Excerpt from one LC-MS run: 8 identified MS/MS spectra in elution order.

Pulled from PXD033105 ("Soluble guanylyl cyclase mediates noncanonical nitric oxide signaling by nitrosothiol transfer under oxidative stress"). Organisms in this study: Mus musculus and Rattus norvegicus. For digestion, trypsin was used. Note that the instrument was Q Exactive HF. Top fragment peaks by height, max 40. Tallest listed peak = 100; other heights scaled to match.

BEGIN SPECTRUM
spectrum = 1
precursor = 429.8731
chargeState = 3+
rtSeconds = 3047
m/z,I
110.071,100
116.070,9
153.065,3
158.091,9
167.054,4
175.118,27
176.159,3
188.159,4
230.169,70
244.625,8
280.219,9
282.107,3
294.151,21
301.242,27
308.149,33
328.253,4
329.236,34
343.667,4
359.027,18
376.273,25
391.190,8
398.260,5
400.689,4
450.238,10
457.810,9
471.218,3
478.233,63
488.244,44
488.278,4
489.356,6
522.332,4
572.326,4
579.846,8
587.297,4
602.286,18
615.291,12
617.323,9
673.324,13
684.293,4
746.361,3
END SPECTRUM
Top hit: [TMT6plex]-VC[Methylthio]HANPSER (prob. 99%)
Calculated monoisotopic mass: 1286.6063 Da
Precursor mass error: -6.8 ppm
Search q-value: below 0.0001
Assignments:
- Imm-H, 110.071
- cleaved tag, 230.169
- b2, 478.233
- y4, 488.244
- b1, 329.236
- b3^2, 308.149
- a1, 301.242
- y1, 175.118
- y5, 602.286
- y6, 673.324
- b3, 615.291
- a2, 450.238
- y1-NH3, 158.091
- y3, 391.190
- y4^2, 244.625
- b4^2, 343.667
- b5^2, 400.689
- a3, 587.297
- y4-NH3, 471.218

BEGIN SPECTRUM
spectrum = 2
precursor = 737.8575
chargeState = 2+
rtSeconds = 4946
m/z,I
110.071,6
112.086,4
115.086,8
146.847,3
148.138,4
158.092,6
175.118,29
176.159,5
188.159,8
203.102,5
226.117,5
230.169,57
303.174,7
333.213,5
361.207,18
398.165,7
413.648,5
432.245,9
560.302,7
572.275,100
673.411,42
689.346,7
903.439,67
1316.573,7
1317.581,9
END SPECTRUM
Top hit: [TMT6plex]-MAQEVDPQGDR (prob. 99%)
Calculated monoisotopic mass: 1473.7085 Da
Precursor mass error: -5.4 ppm
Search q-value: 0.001
Assignments:
- y5, 572.275
- b6, 903.439
- cleaved tag, 230.169
- y1, 175.118
- b1, 361.207
- b2, 432.245
- b3, 560.302
- DPQG internal, 398.165
- b4, 689.346
- y1-NH3, 158.092
- PQ internal, 226.117
- a1, 333.213
- Imm-R-NH3, 112.086

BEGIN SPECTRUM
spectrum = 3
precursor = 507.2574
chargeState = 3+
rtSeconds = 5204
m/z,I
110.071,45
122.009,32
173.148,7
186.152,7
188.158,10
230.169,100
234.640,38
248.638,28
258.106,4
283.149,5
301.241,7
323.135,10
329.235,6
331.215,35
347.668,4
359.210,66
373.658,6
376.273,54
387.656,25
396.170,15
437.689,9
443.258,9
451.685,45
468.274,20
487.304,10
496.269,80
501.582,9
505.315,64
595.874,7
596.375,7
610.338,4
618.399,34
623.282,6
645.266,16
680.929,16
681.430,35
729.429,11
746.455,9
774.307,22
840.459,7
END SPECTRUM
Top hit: [TMT6plex]-EHC[Methylthio]EQLEK[TMT6plex] (prob. 99%)
Calculated monoisotopic mass: 1518.7576 Da
Precursor mass error: -4.8 ppm
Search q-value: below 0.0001
Assignments:
- cleaved tag, 230.169
- b2, 496.269
- b1, 359.210
- y2, 505.315
- y1, 376.273
- b5^2, 451.685
- Imm-H, 110.071
- a1, 331.215
- y3, 618.399
- b2^2, 248.638
- b4^2, 387.656
- b4, 774.307
- a2, 468.274
- b3, 645.266
- y4-NH3, 729.429
- b3^2, 323.135
- y2-H2O, 487.304
- y4, 746.455
- precursor-NH3^3, 501.582
- EQ internal, 258.106

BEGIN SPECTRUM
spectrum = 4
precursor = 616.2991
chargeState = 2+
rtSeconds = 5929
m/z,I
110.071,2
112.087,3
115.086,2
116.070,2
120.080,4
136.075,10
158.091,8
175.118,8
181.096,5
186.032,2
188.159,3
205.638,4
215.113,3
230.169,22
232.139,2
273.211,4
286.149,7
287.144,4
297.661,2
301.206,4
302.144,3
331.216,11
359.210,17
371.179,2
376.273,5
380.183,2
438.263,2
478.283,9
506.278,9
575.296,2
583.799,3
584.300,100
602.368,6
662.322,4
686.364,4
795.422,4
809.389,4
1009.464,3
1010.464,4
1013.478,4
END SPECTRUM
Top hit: [TMT6plex]-EFPM[Oxidation]YSGR (prob. 99%)
Calculated monoisotopic mass: 1230.5906 Da
Precursor mass error: -5.6 ppm
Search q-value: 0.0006
Assignments:
- precursor-CH4SO^2, 584.300
- cleaved tag, 230.169
- b1, 359.210
- a1, 331.216
- Imm-Y, 136.075
- b2, 506.278
- a2, 478.283
- y1-NH3, 158.091
- y1, 175.118
- y7-CH4SO, 809.389
- Imm-F, 120.080
- y6-CH4SO, 662.322
- y3-NH3, 302.144
- y2-NH3, 215.113
- Imm-R-NH3, 112.087
- y2, 232.139

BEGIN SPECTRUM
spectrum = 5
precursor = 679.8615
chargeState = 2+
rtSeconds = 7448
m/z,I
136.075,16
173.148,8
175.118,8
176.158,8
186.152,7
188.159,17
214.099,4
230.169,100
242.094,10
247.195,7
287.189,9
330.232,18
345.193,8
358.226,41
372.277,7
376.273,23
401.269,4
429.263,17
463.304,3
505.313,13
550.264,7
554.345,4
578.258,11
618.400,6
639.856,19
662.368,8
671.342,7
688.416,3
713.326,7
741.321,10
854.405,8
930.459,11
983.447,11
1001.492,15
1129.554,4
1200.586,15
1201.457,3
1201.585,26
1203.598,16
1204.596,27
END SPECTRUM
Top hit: [TMT6plex]-QAC[Methylthio]YIEK[TMT6plex] (prob. 99%)
Calculated monoisotopic mass: 1357.7140 Da
Precursor mass error: -4.1 ppm
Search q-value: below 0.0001
Assignments:
- cleaved tag, 230.169
- b1, 358.226
- y1, 376.273
- a1, 330.232
- b2, 429.263
- Imm-Y, 136.075
- y6, 1001.492
- y2, 505.313
- b6, 983.447
- b3, 578.258
- y5, 930.459
- b4, 741.321
- b5, 854.405
- a4, 713.326
- a3, 550.264
- precursor-NH3^2, 671.342
- y3, 618.400
- a2, 401.269

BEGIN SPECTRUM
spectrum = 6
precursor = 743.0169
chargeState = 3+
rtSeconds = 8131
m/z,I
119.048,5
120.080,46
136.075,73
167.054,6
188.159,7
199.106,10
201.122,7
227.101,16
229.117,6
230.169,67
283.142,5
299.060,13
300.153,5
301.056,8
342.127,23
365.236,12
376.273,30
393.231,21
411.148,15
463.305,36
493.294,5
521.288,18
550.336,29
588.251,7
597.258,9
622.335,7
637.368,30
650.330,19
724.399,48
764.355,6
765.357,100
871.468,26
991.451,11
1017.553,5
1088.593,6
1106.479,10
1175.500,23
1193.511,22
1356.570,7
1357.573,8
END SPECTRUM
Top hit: [TMT6plex]-YQEDPEDSYFSSSSK[TMT6plex] (prob. 99%)
Calculated monoisotopic mass: 2226.0370 Da
Precursor mass error: -3.7 ppm
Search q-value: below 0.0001
Assignments:
- b4, 765.357
- Imm-Y, 136.075
- cleaved tag, 230.169
- y5, 724.399
- Imm-F, 120.080
- y2, 463.305
- y1, 376.273
- y4, 637.368
- y3, 550.336
- y6, 871.468
- EDP internal, 342.127
- b8-H2O, 1175.500
- b8, 1193.511
- b1, 393.231
- b3, 650.330
- b2, 521.288
- PE internal, 227.101
- a1, 365.236
- b6, 991.451
- PE-CO internal, 199.106
- b7, 1106.479
- b9 M+1, 1357.573
- a3, 622.335
- b9, 1356.570
- a2, 493.294

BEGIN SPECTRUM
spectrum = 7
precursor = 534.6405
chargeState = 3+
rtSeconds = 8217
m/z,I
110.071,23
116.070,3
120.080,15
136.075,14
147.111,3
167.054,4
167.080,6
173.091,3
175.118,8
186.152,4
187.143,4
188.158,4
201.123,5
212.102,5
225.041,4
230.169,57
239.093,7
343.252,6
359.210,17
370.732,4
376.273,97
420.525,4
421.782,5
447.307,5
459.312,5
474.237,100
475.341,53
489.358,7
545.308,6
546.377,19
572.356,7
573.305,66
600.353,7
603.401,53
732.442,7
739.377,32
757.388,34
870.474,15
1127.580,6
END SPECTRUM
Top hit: [TMT6plex]-EDVPSLEGAVK[TMT6plex] (prob. 99%)
Calculated monoisotopic mass: 1600.9078 Da
Precursor mass error: -5.1 ppm
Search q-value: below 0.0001
Assignments:
- b2, 474.237
- y1, 376.273
- b3, 573.305
- cleaved tag, 230.169
- y4, 603.401
- y2, 475.341
- b5, 757.388
- b5-H2O, 739.377
- y3, 546.377
- b1, 359.210
- b6, 870.474
- y5, 732.442
- b9, 1127.580
- a3, 545.308
- SL internal, 201.123

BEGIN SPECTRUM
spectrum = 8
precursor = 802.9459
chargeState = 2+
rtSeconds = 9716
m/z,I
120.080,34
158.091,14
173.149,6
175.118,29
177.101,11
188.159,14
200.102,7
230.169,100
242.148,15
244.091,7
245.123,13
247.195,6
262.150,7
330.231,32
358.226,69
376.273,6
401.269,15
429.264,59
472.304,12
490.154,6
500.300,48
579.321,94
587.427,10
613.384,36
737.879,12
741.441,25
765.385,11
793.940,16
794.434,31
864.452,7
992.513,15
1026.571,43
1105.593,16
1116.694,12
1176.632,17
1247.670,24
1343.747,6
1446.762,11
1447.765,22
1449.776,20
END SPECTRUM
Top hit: [TMT6plex]-QAALQVADGFISR (prob. 99%)
Calculated monoisotopic mass: 1603.8885 Da
Precursor mass error: -7.0 ppm
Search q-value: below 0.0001
Assignments:
- cleaved tag, 230.169
- y5, 579.321
- b1, 358.226
- b2, 429.264
- b3, 500.300
- b8, 1026.571
- b4, 613.384
- Imm-F, 120.080
- a1, 330.231
- precursor-NH3^2, 794.434
- y1, 175.118
- b5, 741.441
- y12, 1247.670
- y11, 1176.632
- precursor-H2O^2, 793.940
- y10, 1105.593
- y9, 992.513
- a2, 401.269
- LQ internal, 242.148
- y1-NH3, 158.091
- y2-NH3, 245.123
- a3, 472.304
- y7, 765.385
- ADG internal, 244.091
- y2, 262.150
- y8, 864.452
- b11, 1343.747